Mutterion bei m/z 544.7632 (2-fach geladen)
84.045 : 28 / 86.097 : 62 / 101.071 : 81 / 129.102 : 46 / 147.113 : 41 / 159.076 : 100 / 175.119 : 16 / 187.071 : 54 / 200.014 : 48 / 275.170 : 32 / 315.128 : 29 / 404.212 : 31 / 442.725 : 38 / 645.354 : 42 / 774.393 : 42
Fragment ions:
84.045: immonium E-H2O
86.097: immonium L/I
101.071: immonium Q
129.102: y1-H2O
147.113: y1
159.076: a2
187.071: b2
275.170: y3
315.128: b3
404.212: y4
442.725: y8-H2O^2
645.354: y6
774.393: y7
Peptide candidates:
1. DAQELQEGAK - 0.99
Modifications: none
Mass error: -2.5 ppm
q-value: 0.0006
Protein: LOC510193 protein (LOC510193, A6QP86)
Protein positions: 283-292
Observed mass: 1087.512 Da
Order not fixed by the main ion series: D1-A2, L5-Q6, G8-A9

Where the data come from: Derived from Bos taurus. Experimental condition: strain: TBL20 (BL20 infected with Theileria annulata Hissar); material: extracellular vesicles from culture supernatant; treatment: Theileria annulata infection; time: 12 hours conditioning; medium: RPMI with 20% EV-depleted fetal calf serum; extract: ultracentrifugation EV pellet, tryptic digest. Digestion: trypsin. Mass spectrometer used: Q Exactive.